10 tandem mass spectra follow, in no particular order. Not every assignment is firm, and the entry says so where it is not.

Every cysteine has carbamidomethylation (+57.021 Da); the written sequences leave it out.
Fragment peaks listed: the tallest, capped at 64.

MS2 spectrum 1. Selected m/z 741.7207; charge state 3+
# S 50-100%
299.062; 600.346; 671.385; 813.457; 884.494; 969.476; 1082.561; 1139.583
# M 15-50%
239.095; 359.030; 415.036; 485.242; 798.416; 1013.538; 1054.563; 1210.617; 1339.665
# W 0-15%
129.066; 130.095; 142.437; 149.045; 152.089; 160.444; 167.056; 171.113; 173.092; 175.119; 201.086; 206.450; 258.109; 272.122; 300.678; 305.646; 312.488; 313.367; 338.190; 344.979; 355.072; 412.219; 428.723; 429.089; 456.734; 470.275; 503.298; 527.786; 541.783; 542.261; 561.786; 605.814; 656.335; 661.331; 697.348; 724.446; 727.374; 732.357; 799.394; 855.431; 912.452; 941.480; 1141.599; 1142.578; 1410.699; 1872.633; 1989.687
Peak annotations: 969.48 -> b_11+ | 600.35 -> y_6+ | 813.46 -> y_9+ | 1139.58 -> b_13+ | 884.49 -> y_10+ | 671.39 -> y_7+ | 1082.56 -> b_12+ | 1013.54 -> y_11+ | 1339.67 -> b_15+ | 1054.56 -> a_12+ | 1210.62 -> b_14+ | 485.24 -> b_11++ | 798.42 -> b_8+ | 1141.60 -> y_13+ | 1410.70 -> b_16+ | 912.45 -> b_10+ | 541.78 -> b_12++ | 727.37 -> b_7+ | 605.81 -> b_14++ | 129.07 -> int AG | 258.11 -> int GEA | 855.43 -> b_9+ | 941.48 -> a_11+ | 656.34 -> b_6+ | 300.68 -> y_6++ | 661.33 -> b_15-H2O++ | 175.12 -> y_1+ | 272.12 -> int EAA | 456.73 -> b_10++ | 201.09 -> int EA | 732.36 -> b_17-H2O++ | 697.35 -> b_16-NH3++ | 561.79 -> b_13-NH3++ | 470.28 -> b_4+ | 503.30 -> y_5+ | 173.09 -> int EA-CO | 171.11 -> int GL
Suggested sequence: RALEGEAAGGGLGAEAAAAPVSAAR (0.99)
Mods: none
Molecular formula: C92H155N31O33
Share of listed intensity explained: 76%
Measured neutral mass: 2222.140 Da

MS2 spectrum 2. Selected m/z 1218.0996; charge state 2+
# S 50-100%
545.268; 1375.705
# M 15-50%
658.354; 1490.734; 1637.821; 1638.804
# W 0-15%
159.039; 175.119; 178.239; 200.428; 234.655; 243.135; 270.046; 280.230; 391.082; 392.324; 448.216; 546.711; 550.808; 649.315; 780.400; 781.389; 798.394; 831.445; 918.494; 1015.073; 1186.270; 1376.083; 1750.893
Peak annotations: 1375.71 -> y_13+ | 545.27 -> y_5+ | 1637.82 -> y_15+ | 1490.73 -> y_14+ | 658.35 -> y_6+ | 798.39 -> b_7+ | 243.14 -> int IE | 780.40 -> b_7-H2O+ | 918.49 -> y_8+ | 448.22 -> y_4+ | 1750.89 -> y_16+ | 175.12 -> y_1+
Suggested sequence: EAIEQNLFDPATGMFIIPGTDR (0.90)
Mods: none
Molecular formula: C108H167N27O35S
Share of listed intensity explained: 76%
Measured neutral mass: 2434.185 Da

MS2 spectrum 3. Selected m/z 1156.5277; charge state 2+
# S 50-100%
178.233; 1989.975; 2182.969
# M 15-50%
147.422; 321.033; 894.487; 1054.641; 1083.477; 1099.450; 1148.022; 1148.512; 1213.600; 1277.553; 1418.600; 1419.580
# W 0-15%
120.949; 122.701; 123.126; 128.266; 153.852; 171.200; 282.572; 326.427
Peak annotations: 1099.45 -> b_10+ | 894.49 -> y_7+ | 1213.60 -> y_10+ | 1418.60 -> b_13+ | 1148.02 -> precursor-NH3++ | 1083.48 -> b_19++
Suggested sequence: MRPQQNGGDDGFDEPEVHRK (0.60)
Measured neutral mass: 2311.041 Da

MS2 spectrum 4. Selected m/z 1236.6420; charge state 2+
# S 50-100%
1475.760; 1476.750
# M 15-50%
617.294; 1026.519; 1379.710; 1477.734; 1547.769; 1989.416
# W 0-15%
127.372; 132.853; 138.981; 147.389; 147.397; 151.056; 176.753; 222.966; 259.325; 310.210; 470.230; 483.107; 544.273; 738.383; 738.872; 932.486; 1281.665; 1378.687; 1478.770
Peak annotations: 1475.76 -> y_15+ | 617.29 -> b_6+ | 1026.52 -> y_10+ | 544.27 -> y_5+ | 1378.69 -> y_14+ | 738.38 -> y_15++ | 310.21 -> int PLV | 1281.67 -> y_13+
Suggested sequence: FPTAAEPLVAPPPASPVASQPDANK (0.90)
Mods: none
Molecular formula: C112H174N28O35
Share of listed intensity explained: 32%
Measured neutral mass: 2471.269 Da

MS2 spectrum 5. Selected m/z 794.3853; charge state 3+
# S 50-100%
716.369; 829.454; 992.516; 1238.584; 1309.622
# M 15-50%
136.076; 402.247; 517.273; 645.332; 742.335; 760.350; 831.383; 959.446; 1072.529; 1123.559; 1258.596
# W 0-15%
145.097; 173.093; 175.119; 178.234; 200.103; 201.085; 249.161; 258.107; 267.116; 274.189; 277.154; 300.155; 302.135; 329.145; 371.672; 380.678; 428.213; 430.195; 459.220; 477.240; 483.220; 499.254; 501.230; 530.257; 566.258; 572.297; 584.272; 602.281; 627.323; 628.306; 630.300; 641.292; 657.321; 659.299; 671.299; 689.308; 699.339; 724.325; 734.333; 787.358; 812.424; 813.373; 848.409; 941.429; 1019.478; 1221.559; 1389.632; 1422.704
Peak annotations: 716.37 -> y_6+ | 829.45 -> y_7+ | 992.52 -> y_8+ | 1238.58 -> y_10+ | 1309.62 -> y_11+ | 645.33 -> y_5+ | 959.45 -> b_10+ | 1123.56 -> y_9+ | 831.38 -> b_9+ | 136.08 -> immonium Y | 402.25 -> y_3+ | 517.27 -> y_4+ | 1072.53 -> b_11+ | 1258.60 -> b_13+ | 742.34 -> b_8-H2O+ | 760.35 -> b_8+ | 1422.70 -> y_12+ | 175.12 -> y_1+ | 813.37 -> b_9-H2O+ | 941.43 -> b_10-H2O+ | 501.23 -> b_5+ | 300.16 -> int IAD | 602.28 -> b_6+ | 173.09 -> b_2+ | 200.10 -> int QA | 699.34 -> y_6-NH3+ | 584.27 -> b_6-H2O+ | 430.20 -> b_4+ | 145.10 -> a_2+ | 689.31 -> b_7+ | 274.19 -> y_2+ | 1389.63 -> b_14+ | 302.14 -> b_3+ | 671.30 -> b_7-H2O+ | 428.21 -> int QIAD | 249.16 -> int YL-CO | 628.31 -> y_5-NH3+ | 1221.56 -> y_10-NH3+ | 329.15 -> int AEQ | 277.15 -> int YL | 483.22 -> b_5-H2O+ | 812.42 -> y_7-NH3+ | 258.11 -> int EQ | 627.32 -> y_5-H2O+ | 201.09 -> int AE
Suggested sequence: TAEQATSAAQIADMYLAQDQVR (0.99)
Mods: none
Molecular formula: C99H161N29O37S
Share of listed intensity explained: 92%
Measured neutral mass: 2380.134 Da

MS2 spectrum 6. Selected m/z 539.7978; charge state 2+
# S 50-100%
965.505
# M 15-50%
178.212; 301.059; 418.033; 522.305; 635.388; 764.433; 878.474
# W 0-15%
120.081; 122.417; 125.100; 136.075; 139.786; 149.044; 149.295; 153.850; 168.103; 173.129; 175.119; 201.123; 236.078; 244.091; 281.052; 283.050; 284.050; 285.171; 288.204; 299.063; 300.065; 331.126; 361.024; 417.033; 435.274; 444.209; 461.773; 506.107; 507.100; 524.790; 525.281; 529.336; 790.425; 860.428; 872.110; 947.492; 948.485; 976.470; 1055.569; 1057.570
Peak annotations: 965.51 -> y_8+ | 878.47 -> y_7+ | 522.31 -> y_4+ | 635.39 -> y_5+ | 764.43 -> y_6+ | 173.13 -> a_2+ | 201.12 -> b_2+ | 175.12 -> y_1+ | 948.49 -> y_8-NH3+ | 435.27 -> y_3+ | 444.21 -> b_4+ | 947.49 -> y_8-H2O+ | 288.20 -> y_2+ | 120.08 -> immonium F | 331.13 -> int SNE | 244.09 -> int NE
Suggested sequence: ISNELSFIR (0.99)
Mods: none
Molecular formula: C48H79N13O15
Share of listed intensity explained: 64%
Measured neutral mass: 1077.581 Da

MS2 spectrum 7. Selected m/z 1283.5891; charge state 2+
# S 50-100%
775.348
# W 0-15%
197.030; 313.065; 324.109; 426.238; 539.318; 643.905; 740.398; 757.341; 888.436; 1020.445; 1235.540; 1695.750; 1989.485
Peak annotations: 775.35 -> y_7+ | 888.44 -> y_8+ | 757.34 -> y_7-H2O+ | 539.32 -> int PLTNI | 1695.75 -> y_15+ | 740.40 -> b_7+ | 1235.54 -> y_11+ | 426.24 -> int PLTN
Suggested sequence: NSPLTNIMMSELSEMIPEEEGSK (0.60)
Measured neutral mass: 2565.164 Da

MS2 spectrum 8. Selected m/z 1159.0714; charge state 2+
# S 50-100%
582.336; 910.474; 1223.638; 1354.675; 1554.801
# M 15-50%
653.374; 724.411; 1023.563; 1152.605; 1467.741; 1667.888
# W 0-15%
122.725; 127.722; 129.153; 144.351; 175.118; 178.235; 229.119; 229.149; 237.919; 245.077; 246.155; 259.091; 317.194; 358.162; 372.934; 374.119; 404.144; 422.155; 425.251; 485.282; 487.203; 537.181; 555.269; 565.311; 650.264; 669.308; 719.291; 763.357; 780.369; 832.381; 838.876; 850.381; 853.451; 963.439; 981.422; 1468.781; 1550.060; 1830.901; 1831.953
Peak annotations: 582.34 -> y_6+ | 1354.68 -> y_14+ | 910.47 -> y_10+ | 1554.80 -> y_16+ | 1223.64 -> y_13+ | 1023.56 -> y_11+ | 1152.61 -> y_12+ | 724.41 -> y_8+ | 1667.89 -> y_17+ | 653.37 -> y_7+ | 1467.74 -> y_15+ | 565.31 -> y_6-NH3+ | 832.38 -> b_7-H2O+ | 374.12 -> int DEE | 537.18 -> int DEEY | 853.45 -> y_9+ | 650.26 -> b_5+ | 175.12 -> y_1+ | 317.19 -> y_3+ | 763.36 -> b_6+ | 245.08 -> int DE | 850.38 -> b_7+ | 422.16 -> int EEY | 487.20 -> b_4+ | 229.12 -> b_2+ | 485.28 -> y_5+ | 358.16 -> b_3+ | 404.14 -> int EEY-H2O | 259.09 -> int EE | 246.16 -> y_2+
Suggested sequence: IDEEYLSLMAELGEAAPPAAAR (0.99)
Mods: none
Molecular formula: C101H161N25O35S
Share of listed intensity explained: 90%
Measured neutral mass: 2316.128 Da

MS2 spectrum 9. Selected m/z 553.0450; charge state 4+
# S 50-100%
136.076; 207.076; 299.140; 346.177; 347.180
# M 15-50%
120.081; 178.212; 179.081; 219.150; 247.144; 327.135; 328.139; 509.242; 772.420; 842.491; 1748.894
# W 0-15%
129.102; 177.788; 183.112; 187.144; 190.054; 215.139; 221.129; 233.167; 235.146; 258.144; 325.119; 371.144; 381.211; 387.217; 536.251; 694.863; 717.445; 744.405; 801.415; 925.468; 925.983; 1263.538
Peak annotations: 120.08 -> immonium F | 219.15 -> a_2+ | 1748.89 -> y_14+ | 842.49 -> y_7+ | 247.14 -> b_2+ | 694.86 -> y_11++ | 129.10 -> y_1-H2O+ | 925.47 -> y_15++ | 744.41 -> y_12++ | 801.42 -> y_13++ | 258.14 -> y_2-H2O+
Suggested sequence: VFLTFNVECEKPDIKIEK (0.90)
Mods: only the fixed ones
Molecular formula: C101H161N23O30S
Share of listed intensity explained: 24%
Measured neutral mass: 2208.151 Da

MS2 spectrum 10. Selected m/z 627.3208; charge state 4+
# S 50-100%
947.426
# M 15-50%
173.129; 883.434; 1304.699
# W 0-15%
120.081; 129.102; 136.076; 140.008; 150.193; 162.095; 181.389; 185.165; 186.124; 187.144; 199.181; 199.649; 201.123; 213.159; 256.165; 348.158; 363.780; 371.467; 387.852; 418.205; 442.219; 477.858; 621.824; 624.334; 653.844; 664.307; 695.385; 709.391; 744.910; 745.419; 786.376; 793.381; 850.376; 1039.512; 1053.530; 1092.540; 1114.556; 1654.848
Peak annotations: 947.43 -> y_8+ | 1304.70 -> b_12+ | 883.43 -> y_8-CH4SO+ | 850.38 -> y_7+ | 709.39 -> b_13++ | 185.17 -> a_2+ | 664.31 -> y_5+ | 213.16 -> b_2+ | 744.91 -> b_14++ | 418.21 -> y_3+ | 624.33 -> b_11++ | 786.38 -> y_7-CH4SO+ | 256.17 -> int IAA
Suggested sequence: VIKPHDILDTDGIAAPGEM(+15.99)VENR (0.90)
Mods: oxidation on M19
Molecular formula: C107H176N30O37S
Share of listed intensity explained: 66%
Measured neutral mass: 2505.254 Da

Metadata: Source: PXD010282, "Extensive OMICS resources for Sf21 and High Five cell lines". Organisms in this study: Spodoptera frugiperda and Trichoplusia ni. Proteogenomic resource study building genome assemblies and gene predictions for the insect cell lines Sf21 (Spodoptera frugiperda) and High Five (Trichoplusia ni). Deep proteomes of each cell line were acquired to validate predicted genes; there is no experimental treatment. Proteins were subjected to digestion with trypsin. Processing: isotope clusters collapsed and converted to charge 1; other peaks left as measured.